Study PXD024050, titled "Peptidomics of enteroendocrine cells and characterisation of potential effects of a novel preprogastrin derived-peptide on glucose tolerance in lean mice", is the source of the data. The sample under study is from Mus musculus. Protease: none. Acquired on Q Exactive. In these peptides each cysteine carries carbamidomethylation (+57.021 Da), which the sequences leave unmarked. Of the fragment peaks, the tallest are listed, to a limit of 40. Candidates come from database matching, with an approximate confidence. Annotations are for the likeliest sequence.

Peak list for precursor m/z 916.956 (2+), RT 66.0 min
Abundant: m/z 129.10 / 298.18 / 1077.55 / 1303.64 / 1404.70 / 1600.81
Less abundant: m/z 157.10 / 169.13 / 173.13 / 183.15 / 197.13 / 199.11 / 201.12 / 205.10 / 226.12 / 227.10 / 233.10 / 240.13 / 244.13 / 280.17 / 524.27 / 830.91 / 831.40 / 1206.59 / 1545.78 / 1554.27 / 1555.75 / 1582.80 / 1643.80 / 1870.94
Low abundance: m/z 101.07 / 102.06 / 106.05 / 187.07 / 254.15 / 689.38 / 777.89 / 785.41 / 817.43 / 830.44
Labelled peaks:
y6: 689.38
y7: 817.43
y9: 1077.55
y10: 1206.59
y11: 1303.64
y12: 1404.70
y14: 1600.81
b2: 233.10
y14-H2O: 1582.80
a2: 205.10
PV-CO internal: 169.13
VT-CO internal: 173.13
PV internal: 197.13
TP internal: 199.11
VT internal: 201.12
PE internal: 227.10
PVT-H2O internal: 280.17
PVT internal: 298.18
PVTPE internal: 524.27
E immonium: 102.06
What it could be:
- TMPVTPEPYQLCAVAR (0.90)
Monoisotopic mass: 1831.8961 Da; Intensity explained: 68%; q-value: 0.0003; Organism: Mus musculus; Neutral mass: 1831.897 Da; Order not shown by the fragments: T1-M2, P3-V4, P8-Y9, L11-R16